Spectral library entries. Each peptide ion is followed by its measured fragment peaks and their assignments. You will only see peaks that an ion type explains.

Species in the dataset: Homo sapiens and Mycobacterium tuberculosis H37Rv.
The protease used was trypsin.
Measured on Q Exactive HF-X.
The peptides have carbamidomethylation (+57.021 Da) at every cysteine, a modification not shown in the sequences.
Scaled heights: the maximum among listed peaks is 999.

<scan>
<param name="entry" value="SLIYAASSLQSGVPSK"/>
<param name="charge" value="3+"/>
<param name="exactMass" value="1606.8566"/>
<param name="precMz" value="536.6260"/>
<MZ>101.071 129.102 130.086 136.076 147.113 173.128 201.123 234.145 254.149 313.186 314.207 331.197 342.687 348.192 487.287 574.319 685.351 702.378</MZ>
<intensity>82 999 109 389 232 384 288 93 36 48 65 550 43 41 49 178 95 65</intensity>
<ion>"immonium Q" "y1-H2O" "y1-NH3" "immonium Y" "y1" "a2" "b2" "y2" "int(GVP)" "y3-H2O" "b3" "y3" "y7-H2O(2+)" "int(IYA)" "y5" "y6" "y7-NH3" "y7"</ion>
</scan>
Certainty: 99%